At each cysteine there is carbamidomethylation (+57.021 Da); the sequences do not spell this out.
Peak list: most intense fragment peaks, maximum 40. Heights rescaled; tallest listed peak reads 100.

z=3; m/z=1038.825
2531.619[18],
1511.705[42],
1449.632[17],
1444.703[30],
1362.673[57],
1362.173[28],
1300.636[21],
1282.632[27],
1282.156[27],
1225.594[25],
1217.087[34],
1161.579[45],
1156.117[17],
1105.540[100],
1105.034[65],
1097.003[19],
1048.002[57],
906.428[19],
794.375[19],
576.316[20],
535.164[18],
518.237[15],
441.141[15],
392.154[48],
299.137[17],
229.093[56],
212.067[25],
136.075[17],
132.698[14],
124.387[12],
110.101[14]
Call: NNYCLQINPASTINPDHLSYFCFIGR, probability 90%
PTMs: only the fixed ones
Molecular formula: C138H204N38O41S2
Explained intensity: 71%
Cleavages seen: 8 of 25
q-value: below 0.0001
Source protein: NEDD4-like E3 ubiquitin-protein ligase WWP1 (WWP1, Q9H0M0)
Observed mass: 3113.453 Da
Residues the ladder does not order: P9-N14, P15-R26
Peak assignments:
2531.619[18] n/a,
1511.705[42] y12+,
1449.632[17] n/a,
1444.703[30] n/a,
1362.673[57] y23++ M+1,
1362.173[28] y23++,
1300.636[21] n/a,
1282.632[27] n/a,
1282.156[27] y22++,
1225.594[25] y21++,
1217.087[34] y21-NH3++,
1161.579[45] y20++,
1156.117[17] n/a,
1105.540[100] y19++ M+1,
1105.034[65] y19++,
1097.003[19] n/a,
1048.002[57] y18++,
906.428[19] b7+,
794.375[19] n/a,
576.316[20] n/a,
535.164[18] b4-NH3+,
518.237[15] n/a,
441.141[15] n/a,
392.154[48] b3+,
299.137[17] n/a,
229.093[56] b2+,
212.067[25] b2-NH3+,
136.075[17] Y immonium,
132.698[14] n/a,
124.387[12] n/a,
110.101[14] n/a

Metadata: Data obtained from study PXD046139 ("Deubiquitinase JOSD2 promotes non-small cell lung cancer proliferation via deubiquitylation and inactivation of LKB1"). The biological material was derived from Homo sapiens. Conditions of this sample: material: cell lysate affinity pull-down. The sample was digested using trypsin. Instrument used: Q Exactive Plus. Fragmentation used: HCD.